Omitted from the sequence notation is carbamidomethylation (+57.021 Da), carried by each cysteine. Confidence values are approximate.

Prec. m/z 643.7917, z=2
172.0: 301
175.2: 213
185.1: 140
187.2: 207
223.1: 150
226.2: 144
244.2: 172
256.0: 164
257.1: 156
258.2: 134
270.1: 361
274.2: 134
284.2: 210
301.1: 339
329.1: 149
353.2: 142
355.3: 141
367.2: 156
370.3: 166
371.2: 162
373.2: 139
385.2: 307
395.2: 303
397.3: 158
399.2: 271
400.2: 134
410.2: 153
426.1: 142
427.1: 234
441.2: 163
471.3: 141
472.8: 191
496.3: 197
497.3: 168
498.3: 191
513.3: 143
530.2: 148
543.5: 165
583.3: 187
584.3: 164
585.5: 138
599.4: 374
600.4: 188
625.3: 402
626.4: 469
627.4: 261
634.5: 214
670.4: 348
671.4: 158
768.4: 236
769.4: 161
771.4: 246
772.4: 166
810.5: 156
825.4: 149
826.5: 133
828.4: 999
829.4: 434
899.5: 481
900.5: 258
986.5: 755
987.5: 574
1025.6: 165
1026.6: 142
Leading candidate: NGESAGTAGFGYR
Certainty: 0.95
Alternatives: NGEASGTAGFGYR, probability 0.05
PTMs: none
Chemical formula: C54H79N17O20
Theoretical neutral mass: 1285.5687 Da
Share of listed intensity explained: 45%
Cleavages seen: 9 of 12
Precursor neutral mass: 1285.569 Da
Residues whose order the peaks leave open: N1-G2, G9-F10, G11-Y12
Peak annotations (best match): 172.0 b2, 175.2 y1, 284.2 b3-NH3, 301.1 b3, 370.3 b4-H2O, 395.2 y3, 441.2 b5-H2O, 498.3 b6-H2O, 599.4 y5, 600.4 y5 isotope, 670.4 y6, 671.4 y6 isotope, 771.4 y7, 828.4 y8, 829.4 y8 isotope, 899.5 y9, 900.5 y9 isotope, 986.5 y10, 987.5 y10 isotope

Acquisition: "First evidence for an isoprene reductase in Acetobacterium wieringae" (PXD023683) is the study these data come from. Experimental condition: organism: enrichment culture (Acetobacterium wieringae and Comamonas sp.); material: cells; medium: H2/bicarbonate minimal medium; treatment: isoprene; time: 10 days. Digestion protease: trypsin. The instrument in this experiment was Orbitrap Fusion Lumos; ions were fragmented by HCD. Expect fragment mass errors of up to 0.5 m/z.